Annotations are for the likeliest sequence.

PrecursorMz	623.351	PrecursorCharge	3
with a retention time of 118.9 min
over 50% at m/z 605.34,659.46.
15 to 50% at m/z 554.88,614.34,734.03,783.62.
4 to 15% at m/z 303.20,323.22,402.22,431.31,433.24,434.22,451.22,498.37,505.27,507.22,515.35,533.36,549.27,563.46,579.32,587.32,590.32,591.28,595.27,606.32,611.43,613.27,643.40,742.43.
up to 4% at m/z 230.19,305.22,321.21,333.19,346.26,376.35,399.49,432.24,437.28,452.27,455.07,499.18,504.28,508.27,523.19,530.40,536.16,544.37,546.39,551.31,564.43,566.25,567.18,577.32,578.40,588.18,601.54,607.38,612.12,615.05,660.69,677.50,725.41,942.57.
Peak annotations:
| m/z | ion |
|---|---|
| 734.03 | b10^2 |
| 783.62 | b11^2 |
| 554.88 | b7-18^2 |
| 742.43 | y6 |
| 402.22 | y3 |
| 643.40 | y5 |
| 515.35 | y4 |
| 303.20 | y2 |
| 942.57 | y8 |
Ranked matches: {"[TMTpro]-FMNTQSIVQLVQR": "90%"}
Modifications: a TMTpro tag on the N-terminus
Share of listed intensity explained: 20%
Cleavages seen: 6 of 12
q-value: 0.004
Protein match: Acetyl-CoA carboxylase 1 (ACACA, Q13085)
Position in protein: 962-974
Protein's organism: Homo sapiens
Order taken from the database: F1-Q5, S6-I7, Q12-R13

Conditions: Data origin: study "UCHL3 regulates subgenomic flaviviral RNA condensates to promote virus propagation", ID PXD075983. Sample: Homo sapiens. Sample conditions: strain: HEK293; material: streptavidin pulldown of cell lysate; extract: biotinylated proteins (BASU proximity labelling, streptavidin enrichment); mixed conditions: ZIKV sfRNA-BoxB or control RNA motif, Zika virus or mock infection. The protein sample was treated with trypsin for digestion. Instrument used: Q Exactive HF. Fragmentation used: CID. The fragment scans are low resolution (about ±0.5 m/z).